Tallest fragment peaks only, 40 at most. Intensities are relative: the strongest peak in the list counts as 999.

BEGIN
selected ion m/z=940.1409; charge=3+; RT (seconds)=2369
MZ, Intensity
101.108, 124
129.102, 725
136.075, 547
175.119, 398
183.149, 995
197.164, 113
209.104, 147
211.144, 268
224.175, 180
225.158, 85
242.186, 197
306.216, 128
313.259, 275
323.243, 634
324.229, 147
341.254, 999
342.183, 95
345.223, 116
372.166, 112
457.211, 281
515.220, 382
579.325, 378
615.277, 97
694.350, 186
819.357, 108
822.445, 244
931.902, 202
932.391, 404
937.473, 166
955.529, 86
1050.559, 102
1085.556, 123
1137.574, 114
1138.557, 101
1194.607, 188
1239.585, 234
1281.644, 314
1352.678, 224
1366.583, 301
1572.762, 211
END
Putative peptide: KLVPLMDSAYQGYASGSLDKDAYAVR
Probability: 0.99
Formula: C125H196N32O40S
Monoisotopic mass: 2817.4007 Da
Protein match: Aspartate aminotransferase (PCOR1329_LOCUS60159, A0ABN9VPZ8)
Protein positions: 213-238
Precursor neutral mass: 2817.401 Da
Stretches of unproven order: K1-L2, P4-A9, Y10-Q11, G12-Y13, G16-S17, A22-Y23, A24-V25
What each peak is: 101.108 a1 | 136.075 imm(Y) | 175.119 y1 | 211.144 b4-NH3++ | 224.175 b2-H2O | 225.158 b2-NH3 | 242.186 b2 | 313.259 a3 | 323.243 b3-H2O | 324.229 b3-NH3 | 341.254 b3 | 342.183 int PLM | 345.223 y3 | 457.211 int PLMD | 579.325 y5 | 615.277 int PLMDSA | 694.350 y6 | 822.445 y7 | 937.473 y8 | 955.529 b9 | 1050.559 y9 | 1194.607 y11 | 1239.585 y23++ | 1281.644 y12 | 1352.678 y13 | 1572.762 y15

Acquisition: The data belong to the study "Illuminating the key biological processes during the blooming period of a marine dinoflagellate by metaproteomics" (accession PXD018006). Sampled organism(s): Prorocentrum donghaiense. The sample: material: cells (field phytoplankton); setting: coastal sea, dinoflagellate bloom area; extract: tryptic peptides, high-pH reversed-phase fraction. Protein digestion was performed with trypsin. MS2 spectra: HCD, acquired on Q Exactive HF.